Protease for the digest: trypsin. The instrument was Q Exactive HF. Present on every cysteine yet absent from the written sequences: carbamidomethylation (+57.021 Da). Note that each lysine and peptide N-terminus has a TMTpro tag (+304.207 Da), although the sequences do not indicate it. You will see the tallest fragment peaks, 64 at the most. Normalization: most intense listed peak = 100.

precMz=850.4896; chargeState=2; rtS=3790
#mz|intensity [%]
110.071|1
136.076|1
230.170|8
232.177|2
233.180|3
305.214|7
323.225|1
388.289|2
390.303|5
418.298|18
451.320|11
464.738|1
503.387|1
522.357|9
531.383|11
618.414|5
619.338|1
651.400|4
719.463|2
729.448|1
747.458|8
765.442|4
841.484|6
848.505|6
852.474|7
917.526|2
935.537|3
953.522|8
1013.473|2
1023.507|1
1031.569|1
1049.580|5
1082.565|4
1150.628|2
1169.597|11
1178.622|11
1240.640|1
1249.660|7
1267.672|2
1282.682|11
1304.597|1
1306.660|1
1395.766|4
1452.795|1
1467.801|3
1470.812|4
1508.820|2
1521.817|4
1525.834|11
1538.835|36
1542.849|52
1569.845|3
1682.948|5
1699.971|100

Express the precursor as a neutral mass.
1698.965 Da. Working: subtract the proton mass 1.00728 from the m/z, then multiply by 2.

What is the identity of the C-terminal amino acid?
Residue: lysine (K).

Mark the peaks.
y1 +K (451.320) | y2 +A (522.357) | y3 +E (651.400) | y4 +N (765.442) | y5 +S (852.474) | y6 +T (953.522) | y7 +E (1082.565) | y8 +S (1169.597) | y9 +L (1282.682) | b1 +L (418.298) | b2 +L (531.383) | b3 +S (618.414) | b4 +E (747.458) | b5 +T (848.505) | b6 +S (935.537) | b7 +N (1049.580) | b8 +E (1178.622) | b9 +A (1249.660) | b4-H2O (729.448) | b6-H2O (917.526) | b7-H2O (1031.569) | a1 (390.303) | a2 (503.387) | a4 (719.463) | a8 (1150.628) | precursor-H2O++ (841.484) | precursor (1699.971) | intact tag (305.214)

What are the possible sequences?
LLSETSNEAK (prob. 99%)

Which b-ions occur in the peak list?
b1, b2, b3, b4, b5, b6, b7, b8 and b9.